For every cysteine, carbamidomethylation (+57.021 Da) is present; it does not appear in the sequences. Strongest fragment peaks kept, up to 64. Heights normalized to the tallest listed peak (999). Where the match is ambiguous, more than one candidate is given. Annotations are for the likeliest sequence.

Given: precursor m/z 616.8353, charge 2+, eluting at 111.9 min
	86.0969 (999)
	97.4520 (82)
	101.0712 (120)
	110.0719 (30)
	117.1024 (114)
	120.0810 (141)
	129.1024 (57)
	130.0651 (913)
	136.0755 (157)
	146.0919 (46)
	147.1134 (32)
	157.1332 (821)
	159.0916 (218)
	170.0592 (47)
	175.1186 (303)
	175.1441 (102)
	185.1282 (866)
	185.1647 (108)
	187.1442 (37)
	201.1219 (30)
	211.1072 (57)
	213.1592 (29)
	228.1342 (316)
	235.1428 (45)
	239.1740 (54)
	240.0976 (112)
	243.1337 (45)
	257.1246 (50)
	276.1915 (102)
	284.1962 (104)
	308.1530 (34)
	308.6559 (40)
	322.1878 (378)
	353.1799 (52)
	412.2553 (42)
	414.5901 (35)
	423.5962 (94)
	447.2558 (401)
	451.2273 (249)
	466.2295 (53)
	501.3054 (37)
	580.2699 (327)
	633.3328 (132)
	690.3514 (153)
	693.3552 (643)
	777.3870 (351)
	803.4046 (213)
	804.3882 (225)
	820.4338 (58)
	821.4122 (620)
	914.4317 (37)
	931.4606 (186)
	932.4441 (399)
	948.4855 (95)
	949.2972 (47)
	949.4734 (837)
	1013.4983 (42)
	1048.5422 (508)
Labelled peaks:
175.1186	y1
322.1878	y2
451.2273	y3
580.2699	y4
693.3552	y5
821.4122	y6
949.4734	y7
1048.5422	y8
185.1282	b2
284.1962	b3
412.2553	b4
803.4046	y6-H2O
804.3882	y6-NH3
931.4606	y7-H2O
932.4441	y7-NH3
466.2295	y7-H2O++
157.1332	a2
185.1647	int. LV-CO
213.1592	int. LV
228.1342	int. VQ
243.1337	int. LE
257.1246	int. QQ
86.0969	imm. L/I
101.0712	imm. Q
120.0810	imm. F
Ranked matches:
* ALVQQLEQ[+0.9840]FR: confident, 99%
PTMs: deamidation on Q8
Formula: C55H89N15O17
Precursor error: -0.0 ppm
Matched intensity: 69%
Order not fixed by the main ion series: A1-L2

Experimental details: The digest was prepared with trypsin. Spectra were acquired on Q Exactive Plus.